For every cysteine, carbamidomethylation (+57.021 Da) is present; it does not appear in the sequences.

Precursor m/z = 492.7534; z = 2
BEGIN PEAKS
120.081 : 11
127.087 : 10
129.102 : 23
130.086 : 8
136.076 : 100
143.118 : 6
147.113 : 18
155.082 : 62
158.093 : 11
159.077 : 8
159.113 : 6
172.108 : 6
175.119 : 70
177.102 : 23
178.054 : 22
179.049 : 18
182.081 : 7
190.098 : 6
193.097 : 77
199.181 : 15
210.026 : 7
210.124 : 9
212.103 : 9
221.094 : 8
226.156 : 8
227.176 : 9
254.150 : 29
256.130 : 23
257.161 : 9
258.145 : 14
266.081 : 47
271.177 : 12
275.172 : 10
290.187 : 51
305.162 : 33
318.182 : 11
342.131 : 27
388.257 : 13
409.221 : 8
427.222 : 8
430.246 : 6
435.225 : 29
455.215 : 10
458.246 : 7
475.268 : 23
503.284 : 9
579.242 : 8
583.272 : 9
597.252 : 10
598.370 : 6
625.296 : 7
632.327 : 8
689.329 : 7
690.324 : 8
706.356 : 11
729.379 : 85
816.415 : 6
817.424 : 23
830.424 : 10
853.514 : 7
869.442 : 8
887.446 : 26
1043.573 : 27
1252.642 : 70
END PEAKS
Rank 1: PGTPEDLQK 99%
Chemical formula: C42H69N11O16; Precursor mass error: -0.1 ppm; Explained intensity: 34%; Protein: Protein CMSS1 (Cmss1, Q9CZT6); Protein positions: 86-94; Taxon: Mus musculus; Precursor neutral mass: 983.492 Da; Residues the ladder does not order: none
Marked peaks: 127.09 = a2 | 129.10 = y1-H2O | 130.09 = y1-NH3 | 147.11 = y1 | 155.08 = b2 | 256.13 = b3 | 257.16 = y2-H2O | 258.15 = y2-NH3 | 275.17 = y2 | 342.13 = internal PED | 388.26 = y3 | 435.23 = y8-H2O^2+ | 455.22 = internal PEDL | 503.28 = y4 | 579.24 = b6-H2O | 583.27 = internal PEDLQ | 597.25 = b6 | 632.33 = y5 | 729.38 = y6 | 830.42 = y7 | 869.44 = y8-H2O | 887.45 = y8

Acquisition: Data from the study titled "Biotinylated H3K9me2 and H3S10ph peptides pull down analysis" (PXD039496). The sample was taken from Mus musculus. Sample conditions: strain: EGFP-SSC cell line; material: spermatogonial stem cell lysate; treatment: H3K9me2 peptide bait; time: 48 h differentiation co-culture; extract: biotin-streptavidin peptide pull-down, on-bead digest. Digestion of the proteins employed trypsin. The data come from Orbitrap Fusion Lumos. These are deconvoluted peaks, so an ion of higher charge, the precursor included, can appear at its 1+ m/z.